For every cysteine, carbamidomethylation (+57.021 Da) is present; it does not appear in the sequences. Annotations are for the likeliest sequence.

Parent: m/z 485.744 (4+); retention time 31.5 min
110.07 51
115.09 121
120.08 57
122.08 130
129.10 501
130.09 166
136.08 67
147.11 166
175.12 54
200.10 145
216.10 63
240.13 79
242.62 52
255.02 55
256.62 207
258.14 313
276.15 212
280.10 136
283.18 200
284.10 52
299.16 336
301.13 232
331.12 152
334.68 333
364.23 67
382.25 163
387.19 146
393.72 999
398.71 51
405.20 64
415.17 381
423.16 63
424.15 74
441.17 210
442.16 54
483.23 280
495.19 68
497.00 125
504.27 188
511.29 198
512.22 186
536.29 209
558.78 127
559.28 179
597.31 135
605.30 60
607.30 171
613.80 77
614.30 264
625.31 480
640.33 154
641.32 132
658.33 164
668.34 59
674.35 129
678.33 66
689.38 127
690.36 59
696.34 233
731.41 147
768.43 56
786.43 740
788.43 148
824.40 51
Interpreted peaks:
imm H	110.07
y1-H2O	129.10
y1-NH3	130.09
imm Y	136.08
y1	147.11
int(AQ)	200.10
int(TN)	216.10
b5++	256.62
y2-H2O	258.14
y2	276.15
int(PGK)	283.18
b2	301.13
int(TND)	331.12
int(PGKV)	382.25
y3-H2O	387.19
y7++	393.72
y3	405.20
b4	415.17
y4	504.27
int(PLAQT)	511.29
b5	512.22
y10++	558.78
a6	597.31
b6-H2O	607.30
y11-NH3++	614.30
b6	625.31
int(PGKVEE)	640.33
y12++	658.33
b7-H2O	678.33
y6	689.38
b7	696.34
y7-H2O	768.43
y7	786.43
b8	824.40
Top candidate: YHGGPLAQTNDPGKVEEK (prob. 99%)
PTMs: none | Formula: C84H130N24O29 | Theoretical neutral mass: 1938.9436 Da | Explained intensity: 68% | Source protein: Leucine-rich repeat and transmembrane domain-containing protein 1 (LRTM1, Q9HBL6) | Neutral mass: 1938.947 Da

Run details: Taxonomy: Homo sapiens. Fragmentation by HCD.